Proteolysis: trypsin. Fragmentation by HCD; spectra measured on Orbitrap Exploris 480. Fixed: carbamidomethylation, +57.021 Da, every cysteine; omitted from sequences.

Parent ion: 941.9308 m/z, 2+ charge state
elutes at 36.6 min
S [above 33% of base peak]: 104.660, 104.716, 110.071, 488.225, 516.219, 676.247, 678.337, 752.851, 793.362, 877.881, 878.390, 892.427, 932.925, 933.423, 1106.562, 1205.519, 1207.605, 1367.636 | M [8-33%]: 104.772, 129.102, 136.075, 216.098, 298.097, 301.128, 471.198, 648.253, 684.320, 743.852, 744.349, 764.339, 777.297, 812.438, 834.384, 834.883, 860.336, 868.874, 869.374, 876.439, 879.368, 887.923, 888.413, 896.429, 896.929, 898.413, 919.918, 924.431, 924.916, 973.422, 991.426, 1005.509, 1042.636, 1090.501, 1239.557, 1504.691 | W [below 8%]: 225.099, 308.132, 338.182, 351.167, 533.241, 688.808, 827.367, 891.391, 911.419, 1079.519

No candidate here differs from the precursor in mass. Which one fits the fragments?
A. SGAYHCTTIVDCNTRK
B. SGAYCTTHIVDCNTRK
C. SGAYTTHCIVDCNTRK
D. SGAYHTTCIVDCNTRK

A - SGAYHCTTIVDCNTRK. The b and y ion matches total 20 for A, 13 for B, 13 for C and 16 for D.

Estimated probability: 99%
Interpreted peaks:
110.07 imm. H
129.10 y1-H2O
136.08 imm. Y
216.10 b3
298.10 int HC
301.13 int YH
488.23 a5
516.22 b5
648.25 a6
676.25 b6
678.34 y5
684.32 y11++
743.85 y12-H2O++
744.35 y12-H2O++ isotope
752.85 y12++
777.30 b7
793.36 y6
834.38 y13++
834.88 y13++ isotope
860.34 b8-H2O
868.87 b15++
869.37 b15++ isotope
892.43 y7
898.41 y15++
932.93 precursor-H2O++
933.42 precursor-NH3++
973.42 b9-H2O
991.43 b9
1005.51 y8
1090.50 b10
1106.56 y9
1205.52 b11
1207.61 y10
1367.64 y11
1504.69 y12